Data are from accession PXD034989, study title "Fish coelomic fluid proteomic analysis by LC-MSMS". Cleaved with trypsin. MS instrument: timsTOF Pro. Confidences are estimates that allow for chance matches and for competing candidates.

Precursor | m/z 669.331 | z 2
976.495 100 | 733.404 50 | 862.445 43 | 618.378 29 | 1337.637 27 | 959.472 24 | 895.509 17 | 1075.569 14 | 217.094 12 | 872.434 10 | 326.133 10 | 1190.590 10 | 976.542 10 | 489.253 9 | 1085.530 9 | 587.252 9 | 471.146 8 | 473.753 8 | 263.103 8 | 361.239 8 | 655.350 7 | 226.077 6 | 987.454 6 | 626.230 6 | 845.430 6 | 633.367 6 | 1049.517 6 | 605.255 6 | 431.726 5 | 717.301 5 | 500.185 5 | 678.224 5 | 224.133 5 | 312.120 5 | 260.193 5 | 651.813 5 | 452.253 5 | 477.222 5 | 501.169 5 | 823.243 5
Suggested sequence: FDVNEDGTVTLK - 99%
Molecular formula: C58H92N14O22 | Calculated monoisotopic mass: 1336.6511 Da | Matched intensity: 60% | Protein match: Cadherin-1-like (LOC113106337, A0A6P6PUW9) | Order not fixed by the main ion series: G7-V9, L11-K12
Peak identities: 260.193 -> y2; 263.103 -> b2; 361.239 -> y3; 431.726 -> y8++; 587.252 -> b5-H2O; 605.255 -> b5; 618.378 -> y6; 733.404 -> y7; 845.430 -> y8-NH3; 862.445 -> y8; 959.472 -> y9-NH3; 976.495 -> y9; 1075.569 -> y10; 1190.590 -> y11